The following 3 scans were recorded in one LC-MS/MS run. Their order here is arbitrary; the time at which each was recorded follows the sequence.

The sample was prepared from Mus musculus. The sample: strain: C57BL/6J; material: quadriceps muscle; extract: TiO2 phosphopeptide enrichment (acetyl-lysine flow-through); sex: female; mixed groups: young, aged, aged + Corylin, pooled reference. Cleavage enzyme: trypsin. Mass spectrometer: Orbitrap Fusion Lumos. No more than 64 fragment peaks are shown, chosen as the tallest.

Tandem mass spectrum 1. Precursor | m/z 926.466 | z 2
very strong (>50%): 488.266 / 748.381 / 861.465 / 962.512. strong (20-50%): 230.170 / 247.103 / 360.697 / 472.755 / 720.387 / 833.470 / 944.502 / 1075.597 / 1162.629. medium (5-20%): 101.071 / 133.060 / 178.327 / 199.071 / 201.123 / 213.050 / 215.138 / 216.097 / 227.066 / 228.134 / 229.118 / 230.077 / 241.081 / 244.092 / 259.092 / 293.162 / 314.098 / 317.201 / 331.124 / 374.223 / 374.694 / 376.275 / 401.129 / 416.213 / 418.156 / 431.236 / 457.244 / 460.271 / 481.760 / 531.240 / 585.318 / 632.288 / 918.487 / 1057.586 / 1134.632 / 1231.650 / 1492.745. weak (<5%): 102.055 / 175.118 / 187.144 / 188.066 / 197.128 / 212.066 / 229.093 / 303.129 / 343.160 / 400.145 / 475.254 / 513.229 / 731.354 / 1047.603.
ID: [+229.1629]-SGNPYITLSSQDINN, near certain
Peak annotations: y1 133.060 | y2 247.103 | b1 317.201 | b2 374.223 | b3 488.266 | b4 585.318 | b5 748.381 | b6 861.465 | b7 962.512 | b8 1075.597 | b9 1162.629 | b12 1492.745 | y2-H2O 229.093 | y2-NH3 230.077 | y3-NH3 343.160 | b5-NH3 731.354 | b7-H2O 944.502 | b8-H2O 1057.586 | b10-H2O 1231.650 | a3 460.271 | a5 720.387 | a6 833.470 | a8 1047.603 | a9 1134.632 | IT-CO internal 187.144 | IT-H2O internal 197.128 | LS internal 201.123 | IT internal 215.138 | SQ internal 216.097 | IN internal 228.134 | DI internal 229.118 | QD internal 244.092 | SSQ internal 303.129 | SQD internal 331.124 | LSSQ internal 416.213 | SSQD internal 418.156 | PYIT internal 475.254 | immonium Q 101.071 | whole tag 230.170
Elution time: 52.8 minutes

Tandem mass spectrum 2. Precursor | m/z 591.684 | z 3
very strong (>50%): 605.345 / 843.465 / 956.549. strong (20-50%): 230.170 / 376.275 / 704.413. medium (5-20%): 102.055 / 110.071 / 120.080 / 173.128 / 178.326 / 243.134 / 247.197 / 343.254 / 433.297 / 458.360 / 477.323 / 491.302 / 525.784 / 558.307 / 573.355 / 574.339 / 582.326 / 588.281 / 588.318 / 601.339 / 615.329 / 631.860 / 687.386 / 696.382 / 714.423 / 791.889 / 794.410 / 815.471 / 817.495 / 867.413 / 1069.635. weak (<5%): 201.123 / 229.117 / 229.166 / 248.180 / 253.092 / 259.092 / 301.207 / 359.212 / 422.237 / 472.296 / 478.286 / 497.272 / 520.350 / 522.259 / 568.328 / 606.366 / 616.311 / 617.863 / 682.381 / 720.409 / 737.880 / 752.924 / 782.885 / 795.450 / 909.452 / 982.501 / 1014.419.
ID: [+229.1629]-IEELQ[+0.9840]LIVNDK[+229.1629], near certain
Peak annotations: y1 376.275 | y2 491.302 | y3 605.345 | y4 704.413 | y5 817.495 | b1 343.254 | b2 472.296 | b3 601.339 | b4 714.423 | b5 843.465 | b6 956.549 | b7 1069.635 | y3-NH3 588.318 | y4-NH3 687.386 | a5 815.471 | EL internal 243.134 | EE internal 259.092 | immonium E 102.055 | whole tag 230.170
Elution time: 76.7 minutes

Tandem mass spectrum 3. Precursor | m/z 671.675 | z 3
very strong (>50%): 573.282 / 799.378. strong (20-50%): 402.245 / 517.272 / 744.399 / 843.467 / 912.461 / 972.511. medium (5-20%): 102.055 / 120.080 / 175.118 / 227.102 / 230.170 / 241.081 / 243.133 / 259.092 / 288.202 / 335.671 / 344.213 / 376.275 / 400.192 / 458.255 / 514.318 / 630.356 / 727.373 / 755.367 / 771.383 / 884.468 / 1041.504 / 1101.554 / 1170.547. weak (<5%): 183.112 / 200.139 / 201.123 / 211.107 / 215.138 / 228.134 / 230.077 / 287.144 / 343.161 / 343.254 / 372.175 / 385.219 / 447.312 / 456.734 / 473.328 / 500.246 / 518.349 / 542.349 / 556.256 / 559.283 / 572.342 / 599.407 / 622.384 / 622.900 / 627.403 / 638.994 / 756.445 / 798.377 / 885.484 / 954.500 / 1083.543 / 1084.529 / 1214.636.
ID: [+229.1629]-NNDPELEEVNLN[+0.9840]NIR, near certain
Peak annotations: y1 175.118 | y2 288.202 | y3 402.245 | y4 517.272 | y5 630.356 | y6 744.399 | y7 843.467 | y8 972.511 | y9 1101.554 | y10 1214.636 | b1 344.213 | b2 458.255 | b3 573.282 | b5 799.378 | b6 912.461 | b7 1041.504 | b8 1170.547 | y3-NH3 385.219 | y4-NH3 500.246 | y6-NH3 727.373 | y8-H2O 954.500 | y9-H2O 1083.543 | y9-NH3 1084.529 | b3-NH3 556.256 | a5 771.383 | a6 884.468 | NL-CO internal 200.139 | EL-CO internal 215.138 | PE internal 227.102 | NL internal 228.134 | ND internal 230.077 | EE-H2O internal 241.081 | EL internal 243.133 | EE internal 259.092 | EVN internal 343.161 | ELE internal 372.175 | immonium E 102.055 | whole tag 230.170
Elution time: 52.4 minutes